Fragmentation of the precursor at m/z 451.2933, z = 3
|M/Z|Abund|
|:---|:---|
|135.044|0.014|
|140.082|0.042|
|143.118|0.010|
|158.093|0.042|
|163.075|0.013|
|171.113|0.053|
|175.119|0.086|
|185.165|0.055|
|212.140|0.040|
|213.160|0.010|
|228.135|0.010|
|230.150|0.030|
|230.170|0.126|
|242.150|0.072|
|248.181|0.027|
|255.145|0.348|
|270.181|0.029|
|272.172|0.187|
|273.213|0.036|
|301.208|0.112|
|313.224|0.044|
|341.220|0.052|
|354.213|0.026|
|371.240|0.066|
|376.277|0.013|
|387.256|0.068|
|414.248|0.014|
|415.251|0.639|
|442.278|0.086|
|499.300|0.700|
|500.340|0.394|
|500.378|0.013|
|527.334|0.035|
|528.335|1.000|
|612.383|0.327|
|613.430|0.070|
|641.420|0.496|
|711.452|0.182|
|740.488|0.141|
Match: [TMT6plex]-ANLIVLGAVPR
Estimated probability: 0.99
Also possible: none
Formula: C59[13C]4H111N16[15N]O15
Mass error: +2.3 ppm
Explained intensity: 94%
Bond coverage: 10 of 10
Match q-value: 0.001
Protein match: Armadillo repeat-containing protein 8 (ARMC8, Q8IUR7)
Protein positions: 55-65
Order taken from the database: none
Fragment ions:
  175.119 y1
  272.172 y2
  371.240 y3
  442.278 y4
  499.300 y5
  612.383 y6
  711.452 y7
  301.208 b1
  415.251 b2
  528.335 b3
  641.420 b4
  740.488 b5
  158.093 y1-NH3
  255.145 y2-NH3
  354.213 y3-NH3
  273.213 a1
  387.256 a2
  500.340 a3
  143.118 int. LG-CO
  171.113 int. LG
  185.165 int. IV-CO
  213.160 int. IV
  228.135 int. NL
  242.150 int. LGA
  270.181 int. VLG
  341.220 int. NLI
  230.170 whole tag

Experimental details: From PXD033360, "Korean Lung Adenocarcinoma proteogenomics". The sample was sourced from Homo sapiens. Sample details: material: lung tissue; clinical group: never-smoker lung adenocarcinoma without EGFR or ALK alteration; extract: tryptic peptides, high-pH reversed-phase fraction, global proteome; fraction: 24. Enzyme: trypsin. Mass spectrometer: Q Exactive. Fragmentation method: HCD.